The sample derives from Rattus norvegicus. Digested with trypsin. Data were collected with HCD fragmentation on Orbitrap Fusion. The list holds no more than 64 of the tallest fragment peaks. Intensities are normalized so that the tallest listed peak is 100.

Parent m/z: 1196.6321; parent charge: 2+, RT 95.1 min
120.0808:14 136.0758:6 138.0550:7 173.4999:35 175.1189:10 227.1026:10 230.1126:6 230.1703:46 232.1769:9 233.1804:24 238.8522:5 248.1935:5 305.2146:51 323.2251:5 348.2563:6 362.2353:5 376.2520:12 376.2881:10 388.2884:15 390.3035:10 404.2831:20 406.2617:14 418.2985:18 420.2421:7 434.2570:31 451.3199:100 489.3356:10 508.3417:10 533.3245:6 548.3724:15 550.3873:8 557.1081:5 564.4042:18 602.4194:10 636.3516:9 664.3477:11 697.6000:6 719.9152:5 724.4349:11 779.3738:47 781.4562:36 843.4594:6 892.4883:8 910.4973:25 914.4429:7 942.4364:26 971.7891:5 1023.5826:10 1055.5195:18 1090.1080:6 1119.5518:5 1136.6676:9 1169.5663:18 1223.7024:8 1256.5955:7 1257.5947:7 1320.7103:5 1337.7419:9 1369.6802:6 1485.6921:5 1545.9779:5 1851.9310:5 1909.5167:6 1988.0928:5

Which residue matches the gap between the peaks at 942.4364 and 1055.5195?
It works out to 113.0831, which fits leucine or isoleucine (L/I) (residue mass 113.0841).

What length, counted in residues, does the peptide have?
15 residues.

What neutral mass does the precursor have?
With 1.00728 as the proton mass, (m/z − 1.00728) × 2 = 2391.250 Da.

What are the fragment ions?
136.08,imm(Y)
305.21,tag ion
406.26,a1
434.26,b1
451.32,y1
564.40,y2
636.35,a3
664.35,b3
724.43,y3
779.37,b4
781.46,y4
892.49,y5-H2O
910.50,y5
914.44,a5
942.44,b5
1023.58,y6
1055.52,b6
1136.67,y7
1169.57,b7
1223.70,y8
1256.60,b8
1257.59,b8 13C
1320.71,y9-NH3
1337.74,y9
1369.68,b9

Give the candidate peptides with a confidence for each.
[TMTpro]-ETEDYLNSLLEGC[Carbamidomethyl]LK[TMTpro]
Confidence: very strong, 99%

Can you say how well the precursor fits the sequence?
m/z (calc) = 1196.6317; error = +0.3 ppm.

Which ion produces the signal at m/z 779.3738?
That's b4 at m/z 779.3738, in other words the first 4 residues (ETED), charge 1+.

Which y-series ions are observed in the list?
y1, y2, y3, y4, y5, y6, y7, y8 and y9.

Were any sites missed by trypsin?
No missed cleavages.